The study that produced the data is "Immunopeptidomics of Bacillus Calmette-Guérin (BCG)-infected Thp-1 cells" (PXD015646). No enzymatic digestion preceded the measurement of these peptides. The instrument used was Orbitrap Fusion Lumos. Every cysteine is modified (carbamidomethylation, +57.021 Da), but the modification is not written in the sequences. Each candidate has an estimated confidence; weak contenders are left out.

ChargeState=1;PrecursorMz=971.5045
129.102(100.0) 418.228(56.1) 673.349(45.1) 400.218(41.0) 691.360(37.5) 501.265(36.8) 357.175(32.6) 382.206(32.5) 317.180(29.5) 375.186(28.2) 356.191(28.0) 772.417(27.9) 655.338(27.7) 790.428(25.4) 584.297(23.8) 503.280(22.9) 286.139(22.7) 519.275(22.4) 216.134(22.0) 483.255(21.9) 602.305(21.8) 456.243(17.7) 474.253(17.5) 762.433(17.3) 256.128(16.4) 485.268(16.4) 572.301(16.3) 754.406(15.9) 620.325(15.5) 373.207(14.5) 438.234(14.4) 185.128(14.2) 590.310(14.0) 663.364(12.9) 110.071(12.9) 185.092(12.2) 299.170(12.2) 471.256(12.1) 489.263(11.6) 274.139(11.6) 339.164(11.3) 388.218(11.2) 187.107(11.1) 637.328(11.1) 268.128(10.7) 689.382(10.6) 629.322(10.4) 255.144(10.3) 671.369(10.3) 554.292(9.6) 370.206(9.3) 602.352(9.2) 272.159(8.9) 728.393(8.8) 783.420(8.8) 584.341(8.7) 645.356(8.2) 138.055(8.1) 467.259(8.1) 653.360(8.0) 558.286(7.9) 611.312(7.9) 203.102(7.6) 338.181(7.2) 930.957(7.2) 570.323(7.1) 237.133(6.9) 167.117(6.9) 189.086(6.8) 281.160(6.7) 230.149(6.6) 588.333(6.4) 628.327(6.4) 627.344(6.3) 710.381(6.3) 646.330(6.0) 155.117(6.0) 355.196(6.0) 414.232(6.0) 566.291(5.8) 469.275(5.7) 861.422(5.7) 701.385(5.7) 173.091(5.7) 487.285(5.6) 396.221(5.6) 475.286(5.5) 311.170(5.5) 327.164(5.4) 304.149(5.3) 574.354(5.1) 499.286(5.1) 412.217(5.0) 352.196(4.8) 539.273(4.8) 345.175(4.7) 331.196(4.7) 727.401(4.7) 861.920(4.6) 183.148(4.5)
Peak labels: 783.420 y7+; 189.086 b2+ +TS; 317.180 b3+ +K; 418.228 b4+ +T; 519.275 b5+ +T; 620.325 b6+ +T; 691.360 b7+ +A; 790.428 b8+ +V; 400.218 b4-H2O+; 501.265 b5-H2O+; 602.305 b6-H2O+; 673.349 b7-H2O+; 772.417 b8-H2O+; 663.364 a7+; 762.433 a8+; 256.128 TTA-H2O internal; 272.159 TAV internal; 274.139 TTA internal; 286.139 TTT-H2O internal; 304.149 TTT internal; 331.196 KTT internal; 373.207 TTAV internal; 375.186 TTTA internal
Leading candidate: TSKTTTAVY
Conf.: 0.99
Formula: C42H70N10O16
Monoisotopic mass: 970.4971 Da
Explained intensity: 37%
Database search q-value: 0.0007
Observed mass: 970.497 Da
Stretches of unproven order: T1-S2